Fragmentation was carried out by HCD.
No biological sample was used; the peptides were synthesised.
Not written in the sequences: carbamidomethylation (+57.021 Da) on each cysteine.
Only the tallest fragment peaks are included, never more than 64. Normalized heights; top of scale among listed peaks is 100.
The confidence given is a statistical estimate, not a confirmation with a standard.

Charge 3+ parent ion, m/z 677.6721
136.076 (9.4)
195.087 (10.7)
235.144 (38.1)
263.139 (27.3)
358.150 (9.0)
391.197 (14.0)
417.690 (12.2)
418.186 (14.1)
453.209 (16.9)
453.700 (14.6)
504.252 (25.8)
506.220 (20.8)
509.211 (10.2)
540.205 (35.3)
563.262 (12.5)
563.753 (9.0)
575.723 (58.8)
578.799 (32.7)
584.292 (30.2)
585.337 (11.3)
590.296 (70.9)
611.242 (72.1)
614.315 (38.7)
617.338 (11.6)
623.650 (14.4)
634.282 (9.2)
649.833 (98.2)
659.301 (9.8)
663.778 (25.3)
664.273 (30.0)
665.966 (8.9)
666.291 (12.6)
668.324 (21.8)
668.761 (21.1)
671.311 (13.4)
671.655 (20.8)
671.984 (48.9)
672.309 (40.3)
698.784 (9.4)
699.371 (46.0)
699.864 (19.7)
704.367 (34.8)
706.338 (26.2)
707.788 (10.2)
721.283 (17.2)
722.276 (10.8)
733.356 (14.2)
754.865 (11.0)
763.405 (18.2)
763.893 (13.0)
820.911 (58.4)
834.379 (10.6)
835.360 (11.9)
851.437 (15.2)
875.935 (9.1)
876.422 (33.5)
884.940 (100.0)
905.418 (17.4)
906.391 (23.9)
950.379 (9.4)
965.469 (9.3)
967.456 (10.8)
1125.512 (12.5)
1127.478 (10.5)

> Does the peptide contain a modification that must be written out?
The answer is no.

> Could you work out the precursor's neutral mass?
Subtract 1.00728 from the m/z and multiply the result by 3: 2029.994 Da.

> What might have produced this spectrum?
YVQDQVAAPFQLSNHTGR
Posterior probability: 99%
Next best: nothing close

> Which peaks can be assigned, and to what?
136.076 [imm Y]; 235.144 [a2]; 263.139 [b2]; 391.197 [b3]; 506.220 [b4]; 578.799 [y10²⁺]; 584.292 [y5]; 590.296 [y16³⁺]; 614.315 [y11²⁺]; 634.282 [b5]; 649.833 [y12²⁺]; 699.371 [y13²⁺]; 733.356 [b6]; 763.405 [y14²⁺]; 820.911 [y15²⁺]; 875.935 [y16-H2O²⁺]; 876.422 [y16-NH3²⁺]; 884.940 [y16²⁺]